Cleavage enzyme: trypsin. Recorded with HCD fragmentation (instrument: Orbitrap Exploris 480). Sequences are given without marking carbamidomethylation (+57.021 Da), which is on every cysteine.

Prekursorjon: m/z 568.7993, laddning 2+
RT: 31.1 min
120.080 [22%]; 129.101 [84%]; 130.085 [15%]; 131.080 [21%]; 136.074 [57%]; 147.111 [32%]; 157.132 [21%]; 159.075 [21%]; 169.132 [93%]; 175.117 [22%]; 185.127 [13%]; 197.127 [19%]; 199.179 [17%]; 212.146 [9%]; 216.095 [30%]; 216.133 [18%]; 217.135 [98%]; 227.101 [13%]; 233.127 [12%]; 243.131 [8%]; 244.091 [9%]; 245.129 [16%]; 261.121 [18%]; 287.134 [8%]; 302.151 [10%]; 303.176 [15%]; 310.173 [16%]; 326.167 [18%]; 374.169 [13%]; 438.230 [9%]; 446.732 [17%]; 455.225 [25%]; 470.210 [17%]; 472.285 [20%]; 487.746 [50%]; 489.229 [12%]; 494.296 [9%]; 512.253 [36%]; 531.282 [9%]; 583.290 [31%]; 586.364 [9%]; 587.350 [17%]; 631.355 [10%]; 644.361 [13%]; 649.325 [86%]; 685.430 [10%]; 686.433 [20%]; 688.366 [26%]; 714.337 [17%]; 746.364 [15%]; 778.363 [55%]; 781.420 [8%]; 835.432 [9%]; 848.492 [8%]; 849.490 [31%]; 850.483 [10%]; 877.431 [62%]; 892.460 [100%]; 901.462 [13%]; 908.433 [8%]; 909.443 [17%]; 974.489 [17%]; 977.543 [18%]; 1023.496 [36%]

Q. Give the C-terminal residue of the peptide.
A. Lysine, written K.

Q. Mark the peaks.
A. 892.46 = y8; 217.14 = a2; 129.10 = y1-H2O; 136.07 = imm Y; 512.25 = y9²⁺; 1023.50 = y9; 147.11 = y1; 688.37 = y6; 120.08 = imm F; 714.34 = b7; 446.73 = y8²⁺; 310.17 = y2; 245.13 = b2; 130.09 = y1-NH3; 631.36 = y5; 302.15 = b3; 494.30 = y4; 835.43 = y7; 438.23 = y8-NH3²⁺

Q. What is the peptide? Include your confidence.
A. IMGFGHAIYK
Confidence in the match: near certain, 99%

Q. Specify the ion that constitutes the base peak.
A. The ion at m/z 892.460 is y8, corresponding to the last 8 residues (GFGHAIYK), charge 1+.

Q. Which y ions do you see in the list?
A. y1, y2, y4, y5, y6, y7, y8 and y9.